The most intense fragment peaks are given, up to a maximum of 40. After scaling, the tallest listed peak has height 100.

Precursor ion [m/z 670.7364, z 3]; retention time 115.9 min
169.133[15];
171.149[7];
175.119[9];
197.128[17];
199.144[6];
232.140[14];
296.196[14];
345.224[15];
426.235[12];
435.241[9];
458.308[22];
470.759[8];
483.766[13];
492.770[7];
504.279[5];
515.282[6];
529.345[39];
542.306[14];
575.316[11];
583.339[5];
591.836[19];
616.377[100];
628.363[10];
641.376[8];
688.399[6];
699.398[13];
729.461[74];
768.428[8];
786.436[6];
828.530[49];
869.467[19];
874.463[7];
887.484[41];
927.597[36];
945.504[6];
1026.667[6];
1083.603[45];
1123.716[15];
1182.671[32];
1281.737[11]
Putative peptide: KGESLLASTPVVVLSAILGR
Est. probability: 99%
Modifications: none | Formula: C90H160N24O27 | Theoretical neutral mass: 2009.1885 Da | Matched intensity: 92% | Bonds covered: 15 of 19 | Protein's organism: Paracoccus denitrificans | Measured neutral mass: 2009.187 Da | Residues the ladder does not order: K1-L5
Annotation:
m/z 175.119: y1
m/z 232.140: y2
m/z 345.224: y3
m/z 458.308: y4
m/z 529.345: y5
m/z 616.377: y6
m/z 729.461: y7
m/z 828.530: y8
m/z 927.597: y9
m/z 1026.667: y10
m/z 1123.716: y11
m/z 515.282: b5
m/z 628.363: b6
m/z 699.398: b7
m/z 786.436: b8
m/z 887.484: b9
m/z 492.770: b10^2+
m/z 1083.603: b11
m/z 542.306: b11^2+
m/z 1182.671: b12
m/z 591.836: b12^2+
m/z 1281.737: b13
m/z 641.376: b13^2+
m/z 768.428: b8-18
m/z 869.467: b9-18
m/z 435.241: b9-18^2+
m/z 483.766: b10-18^2+
m/z 169.133: internal-PV-28
m/z 171.149: internal-VV-28
m/z 197.128: internal-PV
m/z 199.144: internal-VV
m/z 296.196: internal-PVV
Probable second peptide in the scan: VGAVAENATAKPGELLVLADALAESLR [z=4] - y4 504.279, y5 575.316, y6 688.399, y8 874.463, y9 945.504

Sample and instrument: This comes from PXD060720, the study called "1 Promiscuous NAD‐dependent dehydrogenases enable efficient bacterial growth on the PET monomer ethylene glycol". The specimen is from Paracoccus denitrificans SD1. The study asks which enzymes let Paracoccus denitrificans grow on the PET monomer ethylene glycol. Label-free whole-cell proteomics compared cells grown on ethylene glycol with cells grown on glyoxylate, and also profiled laboratory-evolved strains grown on ethylene glycol. The proteins were cleaved with trypsin. Fragmentation was carried out by HCD, with Orbitrap Exploris 480 as the instrument.